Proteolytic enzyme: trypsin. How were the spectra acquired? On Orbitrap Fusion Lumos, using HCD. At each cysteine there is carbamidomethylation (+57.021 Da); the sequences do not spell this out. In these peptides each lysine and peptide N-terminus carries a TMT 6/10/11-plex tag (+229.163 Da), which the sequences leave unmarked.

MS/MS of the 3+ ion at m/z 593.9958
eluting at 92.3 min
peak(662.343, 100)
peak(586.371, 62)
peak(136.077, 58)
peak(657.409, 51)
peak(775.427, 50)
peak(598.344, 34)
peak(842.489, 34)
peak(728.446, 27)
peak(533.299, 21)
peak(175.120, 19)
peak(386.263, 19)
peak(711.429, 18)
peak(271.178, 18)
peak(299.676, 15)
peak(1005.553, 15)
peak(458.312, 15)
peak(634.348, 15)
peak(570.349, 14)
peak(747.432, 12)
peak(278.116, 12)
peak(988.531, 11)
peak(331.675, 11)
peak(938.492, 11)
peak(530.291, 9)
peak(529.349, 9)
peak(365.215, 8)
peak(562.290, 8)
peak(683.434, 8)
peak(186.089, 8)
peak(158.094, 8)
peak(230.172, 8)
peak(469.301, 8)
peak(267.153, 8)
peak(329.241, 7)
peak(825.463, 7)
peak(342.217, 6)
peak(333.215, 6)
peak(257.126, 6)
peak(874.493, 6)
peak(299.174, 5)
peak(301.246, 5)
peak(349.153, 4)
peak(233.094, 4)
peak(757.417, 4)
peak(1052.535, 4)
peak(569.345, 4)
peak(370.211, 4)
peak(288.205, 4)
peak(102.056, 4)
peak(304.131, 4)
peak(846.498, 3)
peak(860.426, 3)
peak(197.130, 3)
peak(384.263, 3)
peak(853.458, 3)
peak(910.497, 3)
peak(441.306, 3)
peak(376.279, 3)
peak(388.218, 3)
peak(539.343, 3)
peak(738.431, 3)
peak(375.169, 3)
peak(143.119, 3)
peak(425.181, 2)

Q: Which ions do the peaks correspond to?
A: 175.120 -> y1 +R, 288.205 -> y2 +I, 458.312 -> y4 +GI, 529.349 -> y5 +A, 586.371 -> y6 +G, 657.409 -> y7 +A, 728.446 -> y8 +A, 842.489 -> y9 +N, 1005.553 -> y10 +Y, 329.241 -> b1 +V, 386.263 -> b2 +G, 533.299 -> b3 +M[Oxidation], 662.343 -> b4 +E, 775.427 -> b5 +L, 938.492 -> b6 +Y, 1052.535 -> b7 +N, 158.094 -> y1-NH3, 271.178 -> y2-NH3, 384.263 -> y3-NH3, 569.345 -> y6-NH3, 825.463 -> y9-NH3, 988.531 -> y10-NH3, 469.301 -> b3-CH4SO, 598.344 -> b4-CH4SO, 711.429 -> b5-CH4SO, 757.417 -> b5-H2O, 874.493 -> b6-CH4SO, 301.246 -> a1, 634.348 -> a4, 747.432 -> a5, 910.497 -> a6, 186.089 -> NA internal, 257.126 -> NAA internal, 278.116 -> YN internal, 299.174 -> GAGI internal, 349.153 -> YNA internal, 102.056 -> immonium E, 136.077 -> immonium Y, 230.172 -> tag ion

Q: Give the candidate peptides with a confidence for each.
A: VGM[Oxidation]ELYNAAGAGIIR
Estimated probability: 0.99
Other contenders: none

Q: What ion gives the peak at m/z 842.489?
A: m/z 842.489 is due to y9, that is, the last 9 residues (NAAGAGIIR), charge 1+.